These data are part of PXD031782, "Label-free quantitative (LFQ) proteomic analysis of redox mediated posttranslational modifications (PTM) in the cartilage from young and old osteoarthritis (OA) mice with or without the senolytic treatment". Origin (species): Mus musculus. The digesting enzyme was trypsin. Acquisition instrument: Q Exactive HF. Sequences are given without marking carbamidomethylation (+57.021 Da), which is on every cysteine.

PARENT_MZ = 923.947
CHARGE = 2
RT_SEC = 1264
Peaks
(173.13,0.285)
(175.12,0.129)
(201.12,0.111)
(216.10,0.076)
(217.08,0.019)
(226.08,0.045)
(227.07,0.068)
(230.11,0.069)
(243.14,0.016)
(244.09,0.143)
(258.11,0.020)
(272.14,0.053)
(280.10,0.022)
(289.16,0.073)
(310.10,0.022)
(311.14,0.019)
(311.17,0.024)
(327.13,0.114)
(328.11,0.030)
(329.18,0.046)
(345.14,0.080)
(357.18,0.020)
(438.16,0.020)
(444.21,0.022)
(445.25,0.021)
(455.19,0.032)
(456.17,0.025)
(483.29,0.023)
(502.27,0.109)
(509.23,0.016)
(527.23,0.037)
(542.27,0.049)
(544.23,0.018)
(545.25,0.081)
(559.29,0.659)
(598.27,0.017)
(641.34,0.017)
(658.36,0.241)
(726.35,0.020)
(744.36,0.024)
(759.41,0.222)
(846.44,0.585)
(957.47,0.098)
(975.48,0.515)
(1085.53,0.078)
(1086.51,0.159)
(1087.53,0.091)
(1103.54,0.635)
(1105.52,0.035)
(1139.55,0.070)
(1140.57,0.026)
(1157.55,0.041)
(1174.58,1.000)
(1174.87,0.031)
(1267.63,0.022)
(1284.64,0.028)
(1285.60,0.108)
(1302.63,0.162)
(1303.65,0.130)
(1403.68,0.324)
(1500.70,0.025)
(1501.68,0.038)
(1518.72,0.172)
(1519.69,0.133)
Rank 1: SLQDTQAQESTVGGGVNR
Probability: 99%
Elemental formula: C73H123N25O31
Explained intensity: 87%
Organism: Mus musculus
Cleavage: one end was not made by the enzyme
Stretches of unproven order: S1-L2, G15-V16
Annotated peaks:
173.13,a2
175.12,y1
201.12,b2
217.08,int. DT
230.11,int. TQ
244.09,int. QD
258.11,int. QE
272.14,y2-NH3
289.16,y2
311.17,b3-H2O
327.13,int. QDT-H2O
329.18,b3
345.14,int. QDT
357.18,int. LQD
444.21,b4
445.25,y4
502.27,y5
542.27,y6-NH3
545.25,b5
559.29,y6
641.34,y7-NH3
658.36,y7
726.35,b7-H2O
744.36,b7
759.41,y8
846.44,y9
957.47,y10-H2O
975.48,y10
1085.53,y11-H2O
1086.51,y11-NH3
1103.54,y11
1157.55,y12-NH3
1174.58,y12
1284.64,y13-H2O
1285.60,y13-NH3
1302.63,y13
1403.68,y14
1500.70,y15-H2O
1501.68,y15-NH3
1518.72,y15